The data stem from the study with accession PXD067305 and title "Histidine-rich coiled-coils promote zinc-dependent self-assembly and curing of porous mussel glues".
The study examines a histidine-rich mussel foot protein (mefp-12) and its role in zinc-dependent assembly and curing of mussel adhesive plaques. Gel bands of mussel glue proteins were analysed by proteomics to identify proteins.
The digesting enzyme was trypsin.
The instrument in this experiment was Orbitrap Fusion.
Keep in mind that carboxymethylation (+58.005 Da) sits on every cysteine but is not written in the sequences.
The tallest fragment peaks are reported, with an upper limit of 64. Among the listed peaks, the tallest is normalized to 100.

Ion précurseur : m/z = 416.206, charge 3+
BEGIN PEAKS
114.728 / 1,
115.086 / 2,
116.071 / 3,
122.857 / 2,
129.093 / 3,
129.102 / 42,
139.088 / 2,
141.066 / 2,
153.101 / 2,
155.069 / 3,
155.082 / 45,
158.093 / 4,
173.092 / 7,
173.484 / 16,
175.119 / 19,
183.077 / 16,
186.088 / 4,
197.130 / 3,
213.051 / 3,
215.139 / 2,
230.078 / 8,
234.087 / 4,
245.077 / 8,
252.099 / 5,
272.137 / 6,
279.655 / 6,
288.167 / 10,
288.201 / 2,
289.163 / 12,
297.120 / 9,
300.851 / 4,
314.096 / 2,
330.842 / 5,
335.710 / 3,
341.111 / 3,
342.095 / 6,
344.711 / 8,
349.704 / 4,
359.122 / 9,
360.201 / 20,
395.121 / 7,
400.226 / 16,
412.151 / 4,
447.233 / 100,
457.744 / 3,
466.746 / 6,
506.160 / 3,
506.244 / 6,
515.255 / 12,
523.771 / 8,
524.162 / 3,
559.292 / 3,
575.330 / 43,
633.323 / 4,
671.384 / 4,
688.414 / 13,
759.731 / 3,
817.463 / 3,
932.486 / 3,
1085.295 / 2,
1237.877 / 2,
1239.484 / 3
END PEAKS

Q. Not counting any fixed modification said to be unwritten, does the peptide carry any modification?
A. Yes, this peptide carries deamidation on N4.

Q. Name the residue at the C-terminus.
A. Arginine (R).

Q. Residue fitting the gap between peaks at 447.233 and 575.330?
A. The residue matching the gap of 128.097 is lysine (K), residue mass 128.095.

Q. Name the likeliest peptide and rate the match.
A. EANN[+0.9840]ELKSANR
Est. probability: 0.99

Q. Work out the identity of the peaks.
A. 175.119 (y1), 289.163 (y2), 360.201 (y3), 447.233 (y4), 575.330 (y5), 288.167 (y5++), 688.414 (y6), 344.711 (y6++), 817.463 (y7), 932.486 (y8), 466.746 (y8++), 523.771 (y9++), 559.292 (y10++), 158.093 (y1-NH3), 272.137 (y2-NH3), 279.655 (y5-NH3++), 671.384 (y6-NH3), 400.226 (y7-H2O++), 457.744 (y8-H2O++), 515.255 (y9-NH3++), 183.077 (b2-H2O), 297.120 (b3-H2O), 412.151 (b4-H2O), 173.092 (a2), 186.088 (internal AN), 230.078 (internal NN[+0.9840]), 245.077 (internal N[+0.9840]E), 341.111 (internal NN[+0.9840]E-H2O), 359.122 (internal NN[+0.9840]E)

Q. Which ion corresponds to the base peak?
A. The identity of the m/z 447.233 peak is y4: the last 4 residues (SANR), charge 1+.

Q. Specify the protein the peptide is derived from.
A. Paramyosin (MEDL_24660, A0A8S3RM96), residues 437 to 447.

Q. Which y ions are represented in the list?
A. y1, y2, y3, y4, y5, y6, y7, y8, y9 and y10.